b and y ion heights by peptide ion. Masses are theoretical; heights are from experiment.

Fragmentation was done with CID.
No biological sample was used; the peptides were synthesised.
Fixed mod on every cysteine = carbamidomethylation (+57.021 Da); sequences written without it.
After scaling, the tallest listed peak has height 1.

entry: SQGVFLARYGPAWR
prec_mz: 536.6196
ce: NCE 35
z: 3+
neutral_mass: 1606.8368
mzs: [175.119,181.103,216.098,265.148,273.119,293.658,361.198,372.188,375.190,430.243,432.235,453.241,488.759,511.775,519.256,529.288,545.301,586.310,618.835,632.340,668.370,696.880,703.377,717.370,749.373,760.910,859.478,905.474,1022.542,1079.563]
intensities: [0.01,0.02,0.08,0.01,0.02,0.01,0.01,0.03,0.01,0.01,0.01,0.01,0.05,0.01,0.16,0.02,0.03,0.01,0.33,0.01,0.06,1.00,0.01,0.01,0.01,0.01,0.01,0.01,0.01,0.01]
ion: ["y1","y2++","b2","y4++","b3","y5++","y2","b4","y6++","b8++","y3","y7++","y8++","b9++","b5","y4","y9++","y5","y10++","b6","y11++","y12++","b7","b13++","y6","y13++","b8","y7","b9","b10"]

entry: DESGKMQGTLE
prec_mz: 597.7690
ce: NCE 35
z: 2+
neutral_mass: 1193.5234
mzs: [245.077,259.116,261.145,332.109,362.192,389.130,417.177,419.214,467.700,475.734,517.225,524.242,540.255,547.272,648.266,678.313,776.324,806.408,833.346,863.429,934.393,950.461,1047.478]
intensities: [0.27,0.04,0.28,0.09,0.03,0.03,0.01,0.25,0.12,0.34,0.16,1.00,0.72,0.14,0.12,0.16,0.53,0.09,0.08,0.28,0.45,0.76,0.44]
ion: ["b2","b5++","y2","b3","y3","b4","b8++","y4","b9++","y9++","b5","b10++","y10++","y5","b6","y6","b7","y7","b8","y8","b9","y9","b10"]

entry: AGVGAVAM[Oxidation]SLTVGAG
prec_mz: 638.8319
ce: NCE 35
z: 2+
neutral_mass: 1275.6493
mzs: [204.098,228.134,285.156,303.166,356.193,404.214,455.261,517.298,526.298,604.330,673.334,751.365,760.366,822.403,873.450,921.471,974.498,992.508,1049.530,1073.566,1130.587,1205.620]
intensities: [0.17,0.09,0.05,0.14,0.15,0.20,0.64,0.15,1.00,0.34,0.26,0.25,0.09,0.40,0.38,0.17,0.54,0.09,0.09,0.98,0.24,0.01]
ion: ["y3","b3","b4","y4","b5","y5","b6","y6","b7","y7","b8","y8","b9","y9","b10","y10","b11","y11","y12","b12","b13","y14"]

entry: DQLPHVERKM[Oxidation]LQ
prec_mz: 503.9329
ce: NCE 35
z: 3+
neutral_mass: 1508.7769
mzs: [147.076,244.093,260.160,268.149,296.148,346.200,357.177,407.196,410.203,410.721,460.255,488.254,528.785,535.291,552.301,591.289,633.853,682.361,690.357,691.392,697.882,819.400,820.435,919.503,975.501,1056.562,1103.596,1153.615]
intensities: [0.01,0.63,0.01,0.01,0.01,0.03,0.17,0.01,0.01,0.02,0.86,0.02,0.11,0.01,0.01,0.01,1.00,0.17,0.08,0.05,0.01,0.01,0.02,0.01,0.01,0.01,0.01,0.01]
ion: ["y1","b2","y2","y4++","b5++","y5++","b3","y3","b7++","y6++","y7++","b8++","y8++","y4","b9++","b5","y10++","b11++","b6","y5","y11++","b7","y6","y7","b8","y8","b9","y9"]

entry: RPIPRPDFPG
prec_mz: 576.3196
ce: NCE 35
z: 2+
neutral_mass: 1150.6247
mzs: [173.092,254.161,310.703,320.160,359.230,367.245,393.201,416.743,435.187,464.298,490.277,498.269,532.240,538.804,620.399,688.341,717.452,785.394,832.479,898.478,979.547,995.531]
intensities: [0.01,0.01,0.01,0.01,0.01,0.03,0.01,1.00,0.01,0.01,0.17,0.01,0.02,0.03,0.02,0.01,0.01,0.03,0.01,0.01,0.01,0.08]
ion: ["y2","b2","b5++","y3","b6++","b3","y7++","b7++","y4","b4","b8++","y9++","y5","b9++","b5","y6","b6","y7","b7","y8","b8","y9"]

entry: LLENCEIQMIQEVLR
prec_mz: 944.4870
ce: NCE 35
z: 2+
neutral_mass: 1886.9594
mzs: [288.203,356.218,387.271,470.261,516.314,565.324,630.292,644.373,709.860,757.457,759.334,766.882,831.403,872.418,888.497,1000.477,1016.556,1129.640,1131.517,1244.601,1258.682,1372.660,1418.713,1501.703,1532.756,1600.771,1661.799,1713.855,1774.883]
intensities: [0.13,0.02,0.17,0.06,0.31,0.01,0.07,0.79,0.03,0.50,0.16,0.09,0.17,0.22,0.72,0.24,1.00,0.42,0.27,0.35,0.27,0.13,0.17,0.11,0.12,0.18,0.03,0.09,0.01]
ion: ["y2","b3","y3","b4","y4","y9++","b5","y5","y11++","y6","b6","y12++","y13++","b7","y7","b8","y8","y9","b9","b10","y10","b11","y11","b12","y12","b13","y13","b14","y14"]

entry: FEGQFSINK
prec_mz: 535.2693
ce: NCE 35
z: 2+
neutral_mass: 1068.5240
mzs: [231.140,261.156,277.118,304.674,334.140,368.703,374.240,397.214,461.272,461.735,462.198,608.340,609.267,696.299,736.399,793.420,809.383,922.463,923.426]
intensities: [0.01,0.06,0.30,0.01,0.03,0.01,0.03,0.01,0.16,0.16,0.12,0.25,0.12,0.02,0.05,1.00,0.03,0.06,0.05]
ion: ["y4++","y2","b2","y5++","b3","y6++","y3","y7++","y4","y8++","b4","y5","b5","b6","y6","y7","b7","y8","b8"]

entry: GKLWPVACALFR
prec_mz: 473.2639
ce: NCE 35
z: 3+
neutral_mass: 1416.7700
mzs: [150.108,175.119,186.124,218.139,243.147,253.658,291.674,299.208,322.187,333.673,341.208,369.192,376.726,418.726,435.271,456.742,467.252,485.287,492.260,506.309,548.802,560.292,582.340,616.834,622.336,666.339,680.882,681.408,737.376,752.445,836.445,912.476,933.497,983.513,1096.597]
intensities: [0.01,0.05,0.05,0.03,0.01,0.11,0.09,0.05,0.49,0.42,0.52,0.61,0.72,0.02,0.63,0.70,1.00,0.96,0.41,0.78,0.47,0.27,0.10,0.06,0.11,0.50,0.01,0.35,0.76,0.26,0.03,0.04,0.01,0.03,0.01]
ion: ["b3++","y1","b2","y3++","b4++","y4++","b5++","b3","y2","y5++","b6++","y6++","b7++","y7++","y3","b8++","y8++","b4","b9++","y4","b10++","y9++","b5","y10++","b11++","y5","y11++","b6","y6","b7","y7","b8","y8","b9","b10"]

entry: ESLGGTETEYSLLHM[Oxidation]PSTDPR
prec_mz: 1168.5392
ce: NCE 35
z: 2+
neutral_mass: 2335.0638
mzs: [387.187,387.199,444.209,488.246,545.257,575.278,635.316,672.331,674.299,759.360,775.347,781.369,819.367,896.415,904.389,924.920,946.938,956.425,975.443,975.449,1003.960,1060.502,1067.453,1069.510,1081.483,1104.018,1154.485,1182.594,1267.569,1269.626,1380.653,1432.689,1517.712,1561.732,1662.779,1664.747,1791.822,1848.832,1949.880,1949.891]
intensities: [0.01,0.01,0.01,0.03,0.03,0.05,0.01,0.95,0.05,0.01,0.03,0.01,0.46,0.04,0.12,0.04,0.04,0.72,0.06,0.06,0.18,0.14,0.05,0.43,0.05,0.23,0.04,0.08,0.06,0.25,0.14,0.22,0.65,0.04,0.11,1.00,0.02,0.07,0.02,0.02]
ion: ["b4","y3","b5","y4","b6","y5","y11++","y6","b7","b14++","b8","y13++","y7","y15++","b9","b17++","y16++","y8","b18++","y17++","y18++","y19++","b10","y9","b20++","y20++","b11","y10","b12","y11","b13","y12","b14","y13","y14","b15","y15","b17","b18","y17"]

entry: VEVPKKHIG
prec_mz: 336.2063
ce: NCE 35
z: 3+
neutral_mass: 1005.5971
mzs: [189.123,227.642,229.118,277.171,291.690,326.182,328.187,340.216,389.750,409.748,425.239,454.272,454.277,466.290,553.334,582.372,679.425,681.429]
intensities: [0.03,0.01,0.14,0.01,0.01,0.03,0.01,0.09,0.75,0.02,0.01,1.00,1.00,0.01,0.01,0.01,0.03,0.01]
ion: ["y2","y4++","b2","b5++","y5++","y3","b3","y6++","y7++","b7++","b4","y8++","y4","b8++","b5","y5","y6","b6"]

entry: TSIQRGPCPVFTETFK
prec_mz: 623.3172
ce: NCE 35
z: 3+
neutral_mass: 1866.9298
mzs: [189.087,198.118,262.639,294.181,302.171,313.163,322.180,370.706,386.697,395.229,430.230,436.232,450.721,484.758,499.248,524.271,548.782,564.773,586.331,625.319,641.810,643.352,672.840,719.861,737.361,740.405,772.388,783.890,787.885,840.432,861.419,871.456,883.948,900.436,968.509,997.488,1096.557,1128.539,1225.592,1243.625,1282.614,1344.673]
intensities: [0.02,0.01,0.01,0.01,0.01,0.01,0.01,0.02,0.01,0.02,0.02,0.01,0.22,0.38,0.03,0.03,0.16,0.02,0.09,0.01,0.04,0.04,0.02,0.27,0.01,0.02,0.26,0.78,0.04,1.00,0.02,0.04,0.11,0.14,0.51,0.01,0.01,0.01,0.01,0.01,0.01,0.01]
ion: ["b2","y3++","y4++","y2","b3","y5++","b6++","b7++","y6++","y3","b4","y7++","b8++","y8++","b9++","y4","b10++","y9++","b5","y5","y11++","b6","b12++","y12++","b13++","b7","y6","y13++","b14++","y14++","b15++","y7","y15++","b8","y8","b9","b10","y9","y10","b11","y11","b12"]